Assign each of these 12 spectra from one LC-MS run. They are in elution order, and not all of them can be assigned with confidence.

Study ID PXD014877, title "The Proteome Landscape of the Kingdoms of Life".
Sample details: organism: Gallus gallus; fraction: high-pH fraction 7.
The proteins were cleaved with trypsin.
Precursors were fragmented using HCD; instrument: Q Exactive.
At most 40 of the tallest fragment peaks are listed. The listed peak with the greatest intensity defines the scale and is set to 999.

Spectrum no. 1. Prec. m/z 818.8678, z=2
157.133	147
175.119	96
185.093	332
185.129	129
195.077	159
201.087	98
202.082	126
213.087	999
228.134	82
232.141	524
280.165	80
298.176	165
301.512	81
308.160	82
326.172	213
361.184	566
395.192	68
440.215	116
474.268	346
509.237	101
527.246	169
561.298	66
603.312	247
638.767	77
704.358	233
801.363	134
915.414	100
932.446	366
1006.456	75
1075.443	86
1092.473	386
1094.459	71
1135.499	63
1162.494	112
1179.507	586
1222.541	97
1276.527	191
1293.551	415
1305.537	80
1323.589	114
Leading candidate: ALETSEN[Deamidated]NSEGLESR
Probability correct: 45%
Other candidates: ALETSENN[Deamidated]SEGLESR (35%)
These differ only in where the modification sits.
Species: Gallus gallus
What each peak is (best match): {"175.12": "y(1)", "561.30": "y(5)", "1006.46": "y(9)", "1135.50": "y(10)", "1222.54": "y(11)", "1323.59": "y(12)", "185.13": "b(2)", "1305.54": "y(12)-H2O", "157.13": "a(2)"}

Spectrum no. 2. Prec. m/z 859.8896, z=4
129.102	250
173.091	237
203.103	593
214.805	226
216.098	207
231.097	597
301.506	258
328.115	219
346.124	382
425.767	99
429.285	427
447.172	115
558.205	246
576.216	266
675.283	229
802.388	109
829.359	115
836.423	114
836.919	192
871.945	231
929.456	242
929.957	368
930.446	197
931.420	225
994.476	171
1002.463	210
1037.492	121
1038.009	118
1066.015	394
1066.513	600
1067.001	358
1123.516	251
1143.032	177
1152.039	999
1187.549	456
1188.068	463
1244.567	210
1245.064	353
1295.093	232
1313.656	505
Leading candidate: TEDTEVTATNAGDGSEDATEKPTLAEDEEPK[Carboxymethyl]K
Probability correct: 20%
Other candidates: TEDTEVTATNAGDGSEDATEK[Carboxymethyl]PTLAEDEEPKK (15%)
These differ only in where the modification sits.
What each peak is (best match): {"836.92": "y(14)++", "929.96": "y(16)++", "994.48": "y(17)++", "1245.06": "y(23)++", "231.10": "b(2)", "346.12": "b(3)", "447.17": "b(4)", "576.22": "b(5)", "675.28": "b(6)", "129.10": "y(1)-H2O", "328.12": "b(3)-H2O", "558.21": "b(5)-H2O", "829.36": "b(8)-H2O", "203.10": "a(2)"}

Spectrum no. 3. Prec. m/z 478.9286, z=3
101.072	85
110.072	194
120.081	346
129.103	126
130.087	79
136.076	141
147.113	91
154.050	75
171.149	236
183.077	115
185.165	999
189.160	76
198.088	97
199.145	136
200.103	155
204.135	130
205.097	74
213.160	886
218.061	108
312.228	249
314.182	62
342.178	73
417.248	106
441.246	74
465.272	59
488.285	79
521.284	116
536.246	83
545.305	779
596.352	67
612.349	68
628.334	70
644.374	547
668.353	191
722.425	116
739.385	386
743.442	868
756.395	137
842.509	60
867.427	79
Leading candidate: HDSITVAVHK[Carbamidomethyl]LAS
Probability correct: 25%
Other candidates: HDSITVAVH[Carbamidomethyl]KLAS (10%)
These differ only in where the modification sits.
What each peak is (best match): {"612.35": "y(5)", "536.25": "b(5)-H2O", "110.07": "H immonium"}

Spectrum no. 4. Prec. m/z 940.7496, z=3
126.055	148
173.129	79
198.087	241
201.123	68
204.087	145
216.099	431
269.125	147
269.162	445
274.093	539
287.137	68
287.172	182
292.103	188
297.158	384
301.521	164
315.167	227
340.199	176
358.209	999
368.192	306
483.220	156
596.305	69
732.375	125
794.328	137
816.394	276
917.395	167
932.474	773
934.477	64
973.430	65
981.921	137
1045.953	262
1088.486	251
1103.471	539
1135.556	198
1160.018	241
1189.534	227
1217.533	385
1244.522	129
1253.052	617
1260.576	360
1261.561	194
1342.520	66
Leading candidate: GGTVADLDEQDEETVATGGKEDEDPNK via the M+1 peak
Probability correct: 90%
Other candidates: n/a
Molecular formula: C113H179N31O53
Calculated mass: 2818.2264 Da
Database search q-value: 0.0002
Species: Gallus gallus
What each peak is: {"358.21": "y(3)", "1088.49": "y(10)", "1189.53": "y(11)", "1260.58": "y(12)", "917.40": "y(17)++", "1045.95": "y(19)++", "1103.47": "y(20)++", "1160.02": "y(21)++", "1217.53": "y(22)++", "1253.05": "y(23)++", "216.10": "b(3)", "315.17": "b(4)", "340.20": "y(3)-H2O", "1244.52": "y(23)-NH3++", "198.09": "b(3)-H2O", "297.16": "b(4)-H2O", "368.19": "b(5)-H2O", "483.22": "b(6)-H2O", "596.31": "b(7)-H2O", "1342.52": "b(13)-NH3", "287.17": "a(4)", "173.13": "int TV-CO", "201.12": "int TV", "287.14": "int ATGG"}

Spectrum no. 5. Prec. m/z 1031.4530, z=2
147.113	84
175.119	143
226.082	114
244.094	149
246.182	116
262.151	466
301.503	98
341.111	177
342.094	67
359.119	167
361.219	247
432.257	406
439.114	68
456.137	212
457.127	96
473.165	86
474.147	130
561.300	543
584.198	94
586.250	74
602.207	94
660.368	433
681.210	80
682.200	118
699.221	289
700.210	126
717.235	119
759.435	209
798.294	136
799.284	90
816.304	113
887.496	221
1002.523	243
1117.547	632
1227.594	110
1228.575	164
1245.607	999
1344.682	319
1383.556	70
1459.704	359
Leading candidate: ENDDQDVQDDQVVEAVSR via the M+1 peak
Probability correct: 99%
Other candidates: n/a
Molecular formula: C81H129N25O38
Calculated mass: 2059.8930 Da
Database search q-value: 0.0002
Species: Gallus gallus
What each peak is: {"175.12": "y(1)", "262.15": "y(2)", "361.22": "y(3)", "432.26": "y(4)", "561.30": "y(5)", "660.37": "y(6)", "759.44": "y(7)", "887.50": "y(8)", "1002.52": "y(9)", "1117.55": "y(10)", "1245.61": "y(11)", "1344.68": "y(12)", "1459.70": "y(13)", "244.09": "b(2)", "359.12": "b(3)", "474.15": "b(4)", "602.21": "b(5)", "717.24": "b(6)", "816.30": "b(7)", "1227.59": "y(11)-H2O", "1228.58": "y(11)-NH3", "226.08": "b(2)-H2O", "341.11": "b(3)-H2O", "342.09": "b(3)-NH3", "456.14": "b(4)-H2O", "584.20": "b(5)-H2O", "699.22": "b(6)-H2O", "700.21": "b(6)-NH3", "798.29": "b(7)-H2O", "473.17": "int NDDQ"}

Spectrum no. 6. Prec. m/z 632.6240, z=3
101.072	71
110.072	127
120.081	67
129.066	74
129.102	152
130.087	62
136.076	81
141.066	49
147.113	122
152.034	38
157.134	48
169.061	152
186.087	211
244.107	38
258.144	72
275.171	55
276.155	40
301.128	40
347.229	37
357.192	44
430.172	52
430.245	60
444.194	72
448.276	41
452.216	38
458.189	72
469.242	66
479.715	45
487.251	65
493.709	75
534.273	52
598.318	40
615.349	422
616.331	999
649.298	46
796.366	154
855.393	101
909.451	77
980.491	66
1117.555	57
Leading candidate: GQYEHYHAIFDQMQK via the M+1 peak
Probability correct: 99%
Other candidates: n/a
Molecular formula: C85H119N23O25S
Calculated mass: 1893.8468 Da
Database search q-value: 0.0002
Species: Gallus gallus
What each peak is: {"147.11": "y(1)", "275.17": "y(2)", "534.27": "y(4)", "649.30": "y(5)", "796.37": "y(6)", "909.45": "y(7)", "980.49": "y(8)", "1117.56": "y(9)", "855.39": "y(13)++", "186.09": "b(2)", "458.19": "b(7)++", "493.71": "b(8)++", "129.10": "y(1)-H2O", "130.09": "y(1)-NH3", "258.14": "y(2)-NH3", "169.06": "b(2)-NH3", "430.17": "int YEH", "101.07": "Q immonium", "110.07": "H immonium", "120.08": "F immonium", "136.08": "Y immonium"}

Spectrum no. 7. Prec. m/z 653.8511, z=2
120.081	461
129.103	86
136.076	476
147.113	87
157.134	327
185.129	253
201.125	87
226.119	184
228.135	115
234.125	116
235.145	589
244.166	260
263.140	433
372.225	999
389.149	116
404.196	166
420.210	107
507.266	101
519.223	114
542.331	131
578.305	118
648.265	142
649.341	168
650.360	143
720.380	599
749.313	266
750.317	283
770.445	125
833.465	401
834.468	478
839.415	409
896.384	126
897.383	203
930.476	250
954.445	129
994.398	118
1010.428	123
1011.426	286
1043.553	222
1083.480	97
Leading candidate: VYLC[Carbamidomethyl]DIGIPQK via the M+1 peak
Probability correct: 99%
Other candidates: n/a
Molecular formula: C59H96N14O17S
Calculated mass: 1304.6799 Da
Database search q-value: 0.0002
Species: Gallus gallus
What each peak is: {"147.11": "y(1)", "372.23": "y(3)", "542.33": "y(5)", "770.45": "y(7)", "930.48": "y(8)", "1043.55": "y(9)", "263.14": "b(2)", "129.10": "y(1)-H2O", "235.15": "a(2)", "389.15": "int LC[Carbamidomethyl]D", "136.08": "Y immonium"}

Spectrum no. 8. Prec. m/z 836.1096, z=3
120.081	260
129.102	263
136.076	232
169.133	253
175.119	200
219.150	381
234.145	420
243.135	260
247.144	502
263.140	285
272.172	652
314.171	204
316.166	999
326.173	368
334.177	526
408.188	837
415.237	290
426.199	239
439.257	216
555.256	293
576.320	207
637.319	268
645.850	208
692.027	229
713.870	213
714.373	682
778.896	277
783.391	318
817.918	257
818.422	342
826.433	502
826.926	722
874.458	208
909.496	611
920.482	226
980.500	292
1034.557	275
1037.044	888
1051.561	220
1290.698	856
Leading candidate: VFSVPVEISEQPAAAAPVHAGVSSR via the M+1 peak
Probability correct: 90%
Other candidates: n/a
Molecular formula: C111H177N31O35
Calculated mass: 2504.3023 Da
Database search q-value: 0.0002
Species: Gallus gallus
What each peak is: {"175.12": "y(1)", "909.50": "y(9)", "1051.56": "y(11)", "1290.70": "y(14)", "645.85": "y(14)++", "817.92": "y(17)++", "874.46": "y(18)++", "1037.04": "y(21)++", "247.14": "b(2)", "334.18": "b(3)", "316.17": "b(3)-H2O", "415.24": "b(4)-H2O", "219.15": "a(2)", "243.14": "int EI", "326.17": "int PVE", "426.20": "int EQPA", "439.26": "int PVEI", "120.08": "F immonium", "818.42": "y(17)++ M+1"}

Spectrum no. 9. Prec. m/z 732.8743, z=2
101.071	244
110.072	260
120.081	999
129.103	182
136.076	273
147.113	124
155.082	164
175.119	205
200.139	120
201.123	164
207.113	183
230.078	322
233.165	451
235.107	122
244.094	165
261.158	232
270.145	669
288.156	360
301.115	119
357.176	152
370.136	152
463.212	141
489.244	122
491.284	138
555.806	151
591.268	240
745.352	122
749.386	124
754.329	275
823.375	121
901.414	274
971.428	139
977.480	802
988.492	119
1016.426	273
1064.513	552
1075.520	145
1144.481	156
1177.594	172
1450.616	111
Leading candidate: SSLLSPMSVDAVMK
Probability correct: 90%
Other candidates: n/a
Molecular formula: C62H109N15O21S2
Calculated mass: 1463.7364 Da
Precursor mass error: -1.6 ppm
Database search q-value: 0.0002
What each peak is: {"147.11": "y(1)", "749.39": "y(7)", "977.48": "y(9)", "489.24": "y(9)++", "1064.51": "y(10)", "1177.59": "y(11)", "288.16": "b(3)", "129.10": "y(1)-H2O", "270.15": "b(3)-H2O"}

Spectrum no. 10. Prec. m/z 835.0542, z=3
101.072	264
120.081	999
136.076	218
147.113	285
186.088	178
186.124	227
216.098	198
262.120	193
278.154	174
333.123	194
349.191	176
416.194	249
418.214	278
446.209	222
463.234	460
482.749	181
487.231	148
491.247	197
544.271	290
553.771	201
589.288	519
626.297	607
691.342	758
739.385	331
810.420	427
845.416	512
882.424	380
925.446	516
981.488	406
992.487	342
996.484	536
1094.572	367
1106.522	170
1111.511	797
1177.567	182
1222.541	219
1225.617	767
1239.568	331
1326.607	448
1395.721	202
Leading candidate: GSVK[Carbamidomethyl]DFPGFNASQDADALYNAMK
Probability correct: 65%
Other candidates: n/a
What each peak is: {"147.11": "y(1)", "278.15": "y(2)", "349.19": "y(3)", "463.23": "y(4)", "626.30": "y(5)", "739.39": "y(6)", "810.42": "y(7)", "925.45": "y(8)", "996.48": "y(9)", "1111.51": "y(10)", "1239.57": "y(11)", "1326.61": "y(12)", "544.27": "b(5)", "691.34": "b(6)", "845.42": "b(8)", "992.49": "b(9)", "1106.52": "b(10)", "553.77": "b(10)++", "1177.57": "b(11)", "589.29": "b(11)++", "446.21": "y(4)-NH3", "1222.54": "y(11)-NH3", "186.09": "int NA", "216.10": "int SQ", "262.12": "int FN", "416.19": "int PGFN", "487.23": "int PGFNA", "101.07": "Q immonium", "120.08": "F immonium", "136.08": "Y immonium"}

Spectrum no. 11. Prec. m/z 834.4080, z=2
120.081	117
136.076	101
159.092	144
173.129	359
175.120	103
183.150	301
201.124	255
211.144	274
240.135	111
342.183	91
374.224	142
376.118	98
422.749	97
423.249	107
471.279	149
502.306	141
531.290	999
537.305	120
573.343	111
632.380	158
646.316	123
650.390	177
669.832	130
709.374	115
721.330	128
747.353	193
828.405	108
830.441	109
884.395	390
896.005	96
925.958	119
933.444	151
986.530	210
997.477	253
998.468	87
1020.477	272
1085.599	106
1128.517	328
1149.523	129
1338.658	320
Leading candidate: SIEPIMLYQDMTAR
Probability correct: 99%
Other candidates: n/a
Molecular formula: C72H118N18O23S2
Calculated mass: 1666.8059 Da
Precursor mass error: -2.6 ppm
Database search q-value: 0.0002
What each peak is: {"175.12": "y(1)", "721.33": "y(6)", "884.40": "y(7)", "997.48": "y(8)", "1128.52": "y(9)", "1338.66": "y(11)", "669.83": "y(11)++", "201.12": "b(2)", "173.13": "a(2)", "342.18": "int PIM", "136.08": "Y immonium"}

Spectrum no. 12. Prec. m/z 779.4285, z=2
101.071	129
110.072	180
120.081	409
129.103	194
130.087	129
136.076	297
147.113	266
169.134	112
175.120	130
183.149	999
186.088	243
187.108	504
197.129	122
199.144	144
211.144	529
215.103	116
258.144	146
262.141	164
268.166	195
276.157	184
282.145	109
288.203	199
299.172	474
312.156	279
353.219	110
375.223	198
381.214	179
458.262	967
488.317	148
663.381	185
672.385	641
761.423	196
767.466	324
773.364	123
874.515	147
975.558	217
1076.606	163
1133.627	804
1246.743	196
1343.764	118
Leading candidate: DVPLGTTLC[Carbamidomethyl]IIVEK
Probability correct: 90%
Other candidates: n/a
Molecular formula: C69H120N16O22S
Calculated mass: 1556.8484 Da
Precursor mass error: -3.8 ppm
What each peak is: {"147.11": "y(1)", "276.16": "y(2)", "375.22": "y(3)", "761.42": "y(6)", "874.52": "y(7)", "975.56": "y(8)", "1076.61": "y(9)", "1133.63": "y(10)", "1343.76": "y(12)", "672.39": "y(12)++", "215.10": "b(2)", "312.16": "b(3)", "129.10": "y(1)-H2O", "130.09": "y(1)-NH3", "258.14": "y(2)-H2O", "663.38": "y(12)-H2O++", "187.11": "a(2)", "169.13": "int VP-CO", "183.15": "int PL-CO", "197.13": "int VP", "211.14": "int PL", "268.17": "int PLG"}